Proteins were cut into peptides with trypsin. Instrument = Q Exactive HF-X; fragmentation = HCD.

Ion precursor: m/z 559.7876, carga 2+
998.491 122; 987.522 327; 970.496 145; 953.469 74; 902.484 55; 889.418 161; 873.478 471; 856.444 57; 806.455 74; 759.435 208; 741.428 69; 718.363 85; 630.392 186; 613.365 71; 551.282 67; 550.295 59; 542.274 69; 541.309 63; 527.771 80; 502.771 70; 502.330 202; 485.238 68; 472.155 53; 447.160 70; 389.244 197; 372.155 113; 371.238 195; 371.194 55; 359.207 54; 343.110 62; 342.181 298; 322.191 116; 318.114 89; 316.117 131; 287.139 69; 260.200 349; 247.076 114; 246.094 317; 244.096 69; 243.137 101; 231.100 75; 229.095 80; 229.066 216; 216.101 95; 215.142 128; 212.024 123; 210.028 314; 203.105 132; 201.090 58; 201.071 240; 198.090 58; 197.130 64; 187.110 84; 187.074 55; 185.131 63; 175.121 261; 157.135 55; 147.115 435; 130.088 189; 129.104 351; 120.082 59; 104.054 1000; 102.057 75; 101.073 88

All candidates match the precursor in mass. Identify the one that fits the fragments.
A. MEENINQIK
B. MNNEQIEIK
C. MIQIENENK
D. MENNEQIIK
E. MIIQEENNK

Candidate B: MNNEQIEIK. How many b and y ions match? 3 for A, 9 for B, 2 for C, 4 for D and 2 for E.

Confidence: 99%
Peak identities:
101.073 imm Q
102.057 imm E
104.054 imm M
129.104 y1-H2O
130.088 y1-NH3
147.115 y1
215.142 internal IE-CO
216.101 internal NE-CO
229.066 b2-NH3
229.095 internal NN
243.137 internal IE
244.096 internal NE
246.094 b2
260.200 y2
343.110 b3-NH3
372.155 internal NEQ
389.244 y3
472.155 b4-NH3
485.238 internal NEQI
502.330 y4
613.365 y5-NH3
630.392 y5
741.428 y6-H2O
759.435 y6
856.444 y7-NH3
873.478 y7
970.496 y8-NH3
987.522 y8